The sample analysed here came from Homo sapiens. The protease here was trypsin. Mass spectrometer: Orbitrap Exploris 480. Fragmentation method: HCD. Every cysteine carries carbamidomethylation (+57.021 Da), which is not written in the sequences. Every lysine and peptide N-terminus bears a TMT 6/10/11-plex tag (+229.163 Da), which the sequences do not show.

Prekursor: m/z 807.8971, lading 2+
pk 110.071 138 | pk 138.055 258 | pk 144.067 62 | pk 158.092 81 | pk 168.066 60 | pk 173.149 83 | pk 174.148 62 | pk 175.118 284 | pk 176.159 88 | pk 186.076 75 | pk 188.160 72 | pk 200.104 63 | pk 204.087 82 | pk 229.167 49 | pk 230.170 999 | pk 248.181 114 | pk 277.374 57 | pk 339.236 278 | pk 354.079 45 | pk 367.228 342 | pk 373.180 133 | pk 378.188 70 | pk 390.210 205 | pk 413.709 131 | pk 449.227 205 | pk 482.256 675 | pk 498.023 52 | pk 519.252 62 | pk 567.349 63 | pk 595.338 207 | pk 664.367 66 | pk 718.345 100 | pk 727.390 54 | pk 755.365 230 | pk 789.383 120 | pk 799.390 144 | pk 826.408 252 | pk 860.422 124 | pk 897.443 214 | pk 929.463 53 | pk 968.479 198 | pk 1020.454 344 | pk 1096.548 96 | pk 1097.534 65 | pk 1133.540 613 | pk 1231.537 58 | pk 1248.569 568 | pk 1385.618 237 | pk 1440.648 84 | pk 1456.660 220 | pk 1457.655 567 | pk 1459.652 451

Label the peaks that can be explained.
175.118 y1, 390.210 y3, 519.252 y4, 718.345 y6, 789.383 y7, 860.422 y8, 1020.454 y9, 1133.540 y10, 1248.569 y11, 367.228 b1, 482.256 b2, 595.338 b3, 755.365 b4, 826.408 b5, 897.443 b6, 449.227 b6++, 968.479 b7, 1096.548 b8, 158.092 y1-NH3, 373.180 y3-NH3, 1231.537 y11-NH3, 339.236 a1, 567.349 a3, 799.390 p-NH3++, 200.104 internal-AQ, 110.071 imm(H), 230.170 tag ion

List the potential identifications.
HDLCAAAQENTR
Match probability: 99%
Next best: none

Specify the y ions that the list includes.
y1, y3, y4, y6, y7, y8, y9, y10 and y11.

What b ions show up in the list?
b1, b2, b3, b4, b5, b6, b7 and b8.

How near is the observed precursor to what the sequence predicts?
That is an error of +0.8 ppm, since the calculated m/z is 807.8964.

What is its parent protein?
Stanniocalcin-2 (STC2, O76061), residues 143 to 154.